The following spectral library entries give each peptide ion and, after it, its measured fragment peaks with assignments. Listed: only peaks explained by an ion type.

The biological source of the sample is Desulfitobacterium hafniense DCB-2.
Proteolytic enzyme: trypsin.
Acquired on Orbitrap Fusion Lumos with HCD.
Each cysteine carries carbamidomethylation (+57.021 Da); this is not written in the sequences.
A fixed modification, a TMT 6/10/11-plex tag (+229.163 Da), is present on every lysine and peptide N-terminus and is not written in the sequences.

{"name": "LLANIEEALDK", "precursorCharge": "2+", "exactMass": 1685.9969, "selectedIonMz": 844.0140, "mz_values": [186.09,228.14,230.17,299.17,315.26,343.26,376.28,428.35,456.34,491.31,499.38,527.38,604.39,613.43,641.42,675.43,726.51,754.51,786.46,804.47,835.01,835.50,855.56,883.55,915.50,933.52,984.60,995.57,1012.60,1046.60,1083.63,1143.62,1160.65,1196.72,1231.68,1311.74,1344.77], "intensity_values": [27,19,1000,49,288,580,586,89,447,174,38,296,130,71,445,182,82,174,31,143,26,49,27,210,50,177,52,19,236,96,157,37,128,65,164,159,130], "ion": ["int(AN)","int(NI)","tag ion","int(LAN)","a1","b1","y1","a2","b2","y2","a3","b3","y3","a4","b4","y4","a5","b5","y5-H2O","y5","p-H2O++","p-NH3++","a6","b6","y6-H2O","y6","a7","b7-NH3","b7","y7","b8","y8-NH3","y8","b9","y9","b10","y10"]}
Estimated confidence: firm

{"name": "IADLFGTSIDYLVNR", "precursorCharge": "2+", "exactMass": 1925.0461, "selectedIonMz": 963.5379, "mz_values": [120.08,136.08,158.09,175.12,230.17,272.14,277.16,300.16,315.26,316.15,343.26,414.29,529.32,642.41,664.38,789.48,846.50,947.54,1137.61,1262.69,1284.67,1397.75,1512.78,1583.83], "intensity_values": [91,220,117,338,1000,140,98,90,312,100,379,137,911,232,843,261,102,121,161,329,168,368,173,167], "ion": ["imm F","imm Y","y1-NH3","y1","tag ion","y2-NH3","int(YL)","int(ADL)","a1","int(SID)","b1","b2","b3","b4","y5","b5","b6","b7","y10","b10","y11","y12","y13","y14"]}
Estimated confidence: firm

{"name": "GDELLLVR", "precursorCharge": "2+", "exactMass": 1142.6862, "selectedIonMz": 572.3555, "mz_values": [112.09,157.11,158.09,175.12,185.17,199.18,213.16,227.18,230.17,243.14,245.08,257.16,274.19,287.19,356.22,358.16,370.25,387.27,402.22,483.33,500.36,503.27,531.27,563.35,613.44,616.36,644.35,724.48,729.44,742.49,757.44,842.53,857.52,870.52,969.59], "intensity_values": [27,20,111,683,67,32,45,53,239,33,40,146,75,34,34,39,72,64,268,24,59,110,571,26,175,151,938,26,198,358,1000,74,53,425,37], "ion": ["imm R-NH3","y1-H2O","y1-NH3","y1","int(LV-CO)","int(LL-CO)","int(LV)","int(LL)","tag ion","int(EL)","int(DE)","y2-NH3","y2","b1","int(ELL)","int(DEL)","y3-NH3","y3","b2","y4-NH3","y4","a3","b3","p-H2O++","y5","a4","b4","y6-H2O","a5","y6","b5","a6","y7","b6","b7"]}
Estimated confidence: firm

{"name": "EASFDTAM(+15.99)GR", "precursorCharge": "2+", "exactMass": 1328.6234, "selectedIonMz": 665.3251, "mz_values": [120.08,158.09,175.12,215.12,230.17,232.14,315.18,331.22,359.22,402.26,430.25,487.27,517.29,633.32,779.38,836.39,862.42,907.43,951.47], "intensity_values": [99,248,659,107,1000,239,73,283,424,109,191,681,217,208,527,75,75,149,74], "ion": ["imm F","y1-NH3","y1","y2-NH3","tag ion","y2","y3-CH4SO","a1","b1","a2","b2","y5-CH4SO","b3","p-CH4SO++","b5","y8-CH4SO","b6-H2O","y9-CH4SO","b7"]}
Estimated confidence: firm

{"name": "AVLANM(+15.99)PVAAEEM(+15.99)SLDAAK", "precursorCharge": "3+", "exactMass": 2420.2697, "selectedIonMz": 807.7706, "mz_values": [143.08,169.13,186.09,197.13,201.09,230.17,235.08,259.08,259.09,268.17,273.21,277.09,301.21,330.13,339.21,372.28,376.28,400.28,447.32,485.37,513.36,518.35,584.40,633.38,670.45,698.45,746.47,781.48,833.50,845.48,916.54,977.61,1041.60,1045.58,1048.64,1112.64,1174.62,1245.66,1316.70], "intensity_values": [37,383,44,113,52,241,33,47,44,134,35,48,118,34,41,59,420,272,344,37,395,532,462,445,88,1000,168,256,214,720,134,89,91,101,67,72,68,76,76], "ion": ["int(AA)","int(PV-CO)","int(AN)","int(PV)","int(AE)","tag ion","int(M(+15.99)S)","int(EM(+15.99)-H2O)","int(EE)","int(PVA)","a1","int(EM(+15.99))","b1","int(AEE)","int(PVAA)","a2","y1","b2","y2","a3","b3","y3","b4","y4","a5","b5","y5","b6-CH4SO","y6","b6","y7-CH4SO","b8-CH4SO","b8","y8-CH4SO","b9-CH4SO","b9","y9-CH4SO","y10-CH4SO","y11-CH4SO"]}
Estimated confidence: firm